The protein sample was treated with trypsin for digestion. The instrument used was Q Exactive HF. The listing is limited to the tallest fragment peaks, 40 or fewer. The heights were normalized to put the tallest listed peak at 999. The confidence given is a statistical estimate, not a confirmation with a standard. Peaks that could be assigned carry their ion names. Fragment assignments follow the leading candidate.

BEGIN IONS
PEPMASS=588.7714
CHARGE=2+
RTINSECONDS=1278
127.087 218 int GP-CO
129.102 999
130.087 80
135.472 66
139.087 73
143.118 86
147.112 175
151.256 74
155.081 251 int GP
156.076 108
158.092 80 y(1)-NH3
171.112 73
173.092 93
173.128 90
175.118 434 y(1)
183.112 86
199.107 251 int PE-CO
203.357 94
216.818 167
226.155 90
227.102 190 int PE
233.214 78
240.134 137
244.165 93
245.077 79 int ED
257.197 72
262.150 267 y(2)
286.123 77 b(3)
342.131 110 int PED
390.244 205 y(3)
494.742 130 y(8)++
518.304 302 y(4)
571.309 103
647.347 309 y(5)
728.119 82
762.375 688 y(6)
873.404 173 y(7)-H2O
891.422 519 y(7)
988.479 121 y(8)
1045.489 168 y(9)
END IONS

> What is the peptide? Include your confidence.
MGPEDEQKSR
Posterior probability: 0.99

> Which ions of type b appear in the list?
b3.

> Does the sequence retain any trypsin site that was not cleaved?
Missed sites: 1, after K8.

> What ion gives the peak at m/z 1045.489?
m/z 1045.489 corresponds to y(9), i.e. the last 9 residues (GPEDEQKSR), charge 1+.